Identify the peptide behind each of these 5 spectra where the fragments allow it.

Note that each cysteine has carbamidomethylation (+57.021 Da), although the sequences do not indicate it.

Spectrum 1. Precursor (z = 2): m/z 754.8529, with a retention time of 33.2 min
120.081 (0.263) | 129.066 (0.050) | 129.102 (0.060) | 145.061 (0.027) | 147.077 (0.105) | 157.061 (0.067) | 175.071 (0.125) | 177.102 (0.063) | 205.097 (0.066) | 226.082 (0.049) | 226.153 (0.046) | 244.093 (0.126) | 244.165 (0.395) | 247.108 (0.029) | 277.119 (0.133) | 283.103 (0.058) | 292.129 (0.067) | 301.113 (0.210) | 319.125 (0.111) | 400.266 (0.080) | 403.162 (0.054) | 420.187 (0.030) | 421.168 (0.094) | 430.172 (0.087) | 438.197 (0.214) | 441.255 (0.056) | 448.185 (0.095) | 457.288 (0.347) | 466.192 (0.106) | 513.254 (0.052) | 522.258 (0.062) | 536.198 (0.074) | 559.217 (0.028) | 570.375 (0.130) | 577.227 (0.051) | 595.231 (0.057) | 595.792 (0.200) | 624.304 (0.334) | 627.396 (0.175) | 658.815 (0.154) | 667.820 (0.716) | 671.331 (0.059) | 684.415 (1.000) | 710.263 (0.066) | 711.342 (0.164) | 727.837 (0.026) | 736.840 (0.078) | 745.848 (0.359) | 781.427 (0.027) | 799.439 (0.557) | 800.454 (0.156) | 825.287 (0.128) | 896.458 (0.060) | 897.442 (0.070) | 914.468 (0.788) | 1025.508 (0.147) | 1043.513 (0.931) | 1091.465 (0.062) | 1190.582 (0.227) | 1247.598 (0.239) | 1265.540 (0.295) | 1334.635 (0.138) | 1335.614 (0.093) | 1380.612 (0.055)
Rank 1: SSSGFQ(deam)DDGGLGRPK - very high
Molecular formula: C62H97N19O25 | Protein: Cancer/testis antigen 55 (CT55, Q8WUE5) | Organism: Homo sapiens
Assignments: immonium F (120.08); y1-H2O (129.10); internal SG (145.06); a2 (147.08); b2-H2O (157.06); b2 (175.07); internal GF-CO (177.10); internal GF (205.10); y2-H2O (226.15); b3-H2O (244.09); y2 (244.17); internal FQ(deam) (277.12); internal SGF (292.13); b4-H2O (301.11); b4 (319.13); y3 (400.27); internal SGFQ(deam) (421.17); a5 (438.20); b5-H2O (448.19); y4 (457.29); b5 (466.19); y10-H2O++ (513.25); y10++ (522.26); y5 (570.38); b6-H2O (577.23); b6 (595.23); y11++ (595.79); y12++ (624.30); y6 (627.40); y13-H2O++ (658.82); y13++ (667.82); y7 (684.42); b7 (710.26); y14++ (711.34); parent-H2O++ (745.85); y8-H2O (781.43); y8 (799.44); b8 (825.29); y9-H2O (896.46); y9-NH3 (897.44); y9 (914.47); y10-H2O (1025.51); y10 (1043.51); y11 (1190.58); y12 (1247.60); b13 (1265.54); y13 (1334.64)

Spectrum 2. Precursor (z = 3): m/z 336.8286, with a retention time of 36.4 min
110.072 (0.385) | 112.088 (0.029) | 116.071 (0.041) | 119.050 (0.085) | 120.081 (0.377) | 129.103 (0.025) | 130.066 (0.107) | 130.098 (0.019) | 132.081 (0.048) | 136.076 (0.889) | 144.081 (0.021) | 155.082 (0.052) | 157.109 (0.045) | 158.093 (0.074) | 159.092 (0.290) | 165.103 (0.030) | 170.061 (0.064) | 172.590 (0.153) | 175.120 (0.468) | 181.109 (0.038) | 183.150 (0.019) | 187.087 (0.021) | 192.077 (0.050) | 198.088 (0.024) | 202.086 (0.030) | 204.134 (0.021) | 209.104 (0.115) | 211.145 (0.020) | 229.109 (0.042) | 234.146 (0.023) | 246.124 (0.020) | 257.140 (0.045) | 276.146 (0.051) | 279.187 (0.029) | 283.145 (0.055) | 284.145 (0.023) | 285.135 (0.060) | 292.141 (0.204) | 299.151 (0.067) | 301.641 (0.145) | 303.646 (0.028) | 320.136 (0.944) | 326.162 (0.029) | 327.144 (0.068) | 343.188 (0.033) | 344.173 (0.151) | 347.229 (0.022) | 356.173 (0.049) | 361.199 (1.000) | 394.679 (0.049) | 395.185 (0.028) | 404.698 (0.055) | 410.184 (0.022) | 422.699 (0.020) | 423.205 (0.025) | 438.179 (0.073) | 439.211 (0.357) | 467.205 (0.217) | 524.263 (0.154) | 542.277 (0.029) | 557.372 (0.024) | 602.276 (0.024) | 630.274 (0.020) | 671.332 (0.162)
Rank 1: EAHFYWR - very high
Molecular formula: C49H61N13O11 | Protein: P2X purinoceptor 6 (P2RX6, O15547) | Organism: Homo sapiens
Assignments: immonium H (110.07); immonium R-NH3 (112.09); immonium F (120.08); immonium Y (136.08); y1-H2O (157.11); y1-NH3 (158.09); immonium W (159.09); y2-NH3++ (172.59); y1 (175.12); internal AH-CO (181.11); internal AH (209.10); internal HF-CO (257.14); internal HF (285.14); b3-H2O (320.14); y2-H2O (343.19); y2-NH3 (344.17); internal AHF (356.17); y2 (361.20); y5++ (404.70); b4-H2O (467.21); y3 (524.26); b5-H2O (630.27); y4 (671.33)

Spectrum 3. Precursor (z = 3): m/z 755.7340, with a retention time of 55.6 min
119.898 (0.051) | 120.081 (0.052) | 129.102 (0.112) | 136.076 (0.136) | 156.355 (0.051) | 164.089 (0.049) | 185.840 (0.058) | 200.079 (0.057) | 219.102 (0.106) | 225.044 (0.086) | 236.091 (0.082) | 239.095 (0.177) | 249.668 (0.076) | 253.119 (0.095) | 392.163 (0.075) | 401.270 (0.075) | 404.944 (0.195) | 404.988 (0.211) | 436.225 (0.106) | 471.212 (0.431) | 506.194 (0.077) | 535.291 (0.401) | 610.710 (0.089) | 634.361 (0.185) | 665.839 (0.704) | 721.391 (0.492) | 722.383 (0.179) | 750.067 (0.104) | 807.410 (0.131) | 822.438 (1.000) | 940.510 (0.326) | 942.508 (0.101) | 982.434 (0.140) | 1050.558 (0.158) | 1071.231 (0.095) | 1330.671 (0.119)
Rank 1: IKVENQLDFQDITSVVAM(ox)AK - high
Molecular formula: C99H165N25O33S | Protein: Synapsin-3 (SYN3, O14994) | Organism: Homo sapiens
Assignments: immonium F (120.08); y1-H2O (129.10); y4 (436.23); y5 (535.29); y6 (634.36); b11++ (665.84); y7 (721.39); b12++ (722.38); parent-NH3+++ (750.07); b14-H2O++ (807.41); y8 (822.44); b8 (940.51); b17-NH3++ (942.51); y10 (1050.56); b11 (1330.67)

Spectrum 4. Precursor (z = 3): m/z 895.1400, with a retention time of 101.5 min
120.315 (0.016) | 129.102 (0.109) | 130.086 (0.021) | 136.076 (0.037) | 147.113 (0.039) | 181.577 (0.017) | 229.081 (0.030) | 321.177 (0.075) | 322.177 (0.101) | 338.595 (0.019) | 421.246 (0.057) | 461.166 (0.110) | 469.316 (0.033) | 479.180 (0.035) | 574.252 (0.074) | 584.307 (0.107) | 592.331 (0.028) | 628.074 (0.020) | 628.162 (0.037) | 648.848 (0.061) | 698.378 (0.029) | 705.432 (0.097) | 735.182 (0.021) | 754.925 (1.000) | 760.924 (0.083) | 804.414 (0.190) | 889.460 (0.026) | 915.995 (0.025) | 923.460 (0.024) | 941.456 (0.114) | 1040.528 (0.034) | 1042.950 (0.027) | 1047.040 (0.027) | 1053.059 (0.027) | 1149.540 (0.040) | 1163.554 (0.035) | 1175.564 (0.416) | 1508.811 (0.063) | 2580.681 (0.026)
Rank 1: (ac)-ESYSIYVYKVLKQVHPDTGISSK - high
Molecular formula: C123H191N29O38
Assignments: y1-H2O (129.10); y1-NH3 (130.09); immonium Y (136.08); y1 (147.11); y3 (321.18); internal VLKQ (469.32); y6 (592.33); y12++ (648.85); y14++ (754.93); y8 (804.41); parent-NH3+++ (889.46); y9-H2O (923.46); y10 (1040.53); b9 (1175.56)

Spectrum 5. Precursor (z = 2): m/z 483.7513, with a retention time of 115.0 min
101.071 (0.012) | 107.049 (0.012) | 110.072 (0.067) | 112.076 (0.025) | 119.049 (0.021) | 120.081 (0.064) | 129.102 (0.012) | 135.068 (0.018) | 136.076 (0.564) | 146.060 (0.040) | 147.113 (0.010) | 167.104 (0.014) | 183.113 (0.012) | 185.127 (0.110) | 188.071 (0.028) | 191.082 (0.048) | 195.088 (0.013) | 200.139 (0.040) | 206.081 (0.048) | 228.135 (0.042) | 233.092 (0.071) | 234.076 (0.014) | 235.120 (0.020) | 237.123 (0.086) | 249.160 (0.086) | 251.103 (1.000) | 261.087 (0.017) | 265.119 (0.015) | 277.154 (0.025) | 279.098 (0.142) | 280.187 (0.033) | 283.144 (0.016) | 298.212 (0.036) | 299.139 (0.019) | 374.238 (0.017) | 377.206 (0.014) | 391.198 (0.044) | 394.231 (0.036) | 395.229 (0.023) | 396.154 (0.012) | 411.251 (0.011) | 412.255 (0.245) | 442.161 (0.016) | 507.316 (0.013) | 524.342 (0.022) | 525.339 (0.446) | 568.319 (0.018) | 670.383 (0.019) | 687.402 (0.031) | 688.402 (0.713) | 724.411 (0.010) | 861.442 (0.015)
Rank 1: DYYLKHK - very low
Assignments: immonium H (110.07); y1-H2O (129.10); immonium Y (136.08); y1 (147.11); internal YL-CO (249.16); a2 (251.10); b2-H2O (261.09); internal YL (277.15); b2 (279.10); b3 (442.16); y5 (688.40)

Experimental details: This sample is of Homo sapiens origin. Cleavage enzyme: trypsin. Ions fragmented via HCD.